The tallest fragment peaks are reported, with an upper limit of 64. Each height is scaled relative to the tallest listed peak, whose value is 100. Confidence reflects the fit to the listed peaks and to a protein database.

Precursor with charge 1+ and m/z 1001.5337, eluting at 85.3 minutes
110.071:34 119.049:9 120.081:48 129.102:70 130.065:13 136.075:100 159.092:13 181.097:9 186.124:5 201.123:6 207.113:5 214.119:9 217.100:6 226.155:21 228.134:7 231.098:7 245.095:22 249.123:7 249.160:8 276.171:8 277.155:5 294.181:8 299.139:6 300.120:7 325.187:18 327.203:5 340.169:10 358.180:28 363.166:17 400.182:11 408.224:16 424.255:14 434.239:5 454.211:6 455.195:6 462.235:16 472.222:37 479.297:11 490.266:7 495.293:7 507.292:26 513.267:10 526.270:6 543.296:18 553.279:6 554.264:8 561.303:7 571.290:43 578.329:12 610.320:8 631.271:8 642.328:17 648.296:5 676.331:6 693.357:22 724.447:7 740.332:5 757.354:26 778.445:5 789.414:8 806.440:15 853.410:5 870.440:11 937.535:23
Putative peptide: M(ox)PLNVADLI
Est. probability: 99%
Precursor mass error: +0.1 ppm
Explained intensity: 46%
Bond coverage: 7 of 8
Species: Homo sapiens
Neutral mass: 1000.526 Da
Stretches of unproven order: M1-P2
What each peak is: b(2)+ +M(ox)P = 245.095, b(3)+ +L = 358.180, b(4)+ +N = 472.222, b(5)+ +V = 571.290, b(6)+ +A = 642.328, b(7)+ +D = 757.354, b(8)+ +L = 870.440, b(2)-CH4SO+ = 181.097, b(3)-CH4SO+ = 294.181, b(4)-CH4SO+ = 408.224, b(4)-H2O+ = 454.211, b(4)-NH3+ = 455.195, b(5)-CH4SO+ = 507.292, b(5)-H2O+ = 553.279, b(5)-NH3+ = 554.264, b(6)-CH4SO+ = 578.329, b(7)-CH4SO+ = 693.357, b(7)-NH3+ = 740.332, b(8)-CH4SO+ = 806.440, b(8)-NH3+ = 853.410, a(2)+ = 217.100, a(5)+ = 543.296, precursor-CH4SO+ = 937.535, int PLN = 325.187, int LNV = 327.203, int NVAD = 400.182, int PLNV = 424.255, int PLNVA = 495.293, int PLNVAD = 610.320

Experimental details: Material from Homo sapiens was analysed. Recorded for this sample: strain: LP-1; material: cell line MHC class I immunopeptides; extract: 50% acetonitrile C18 elution. Was there a digestion step? No, the peptides were measured without protease treatment. Peptides were fragmented with HCD and the spectra were recorded on Q Exactive.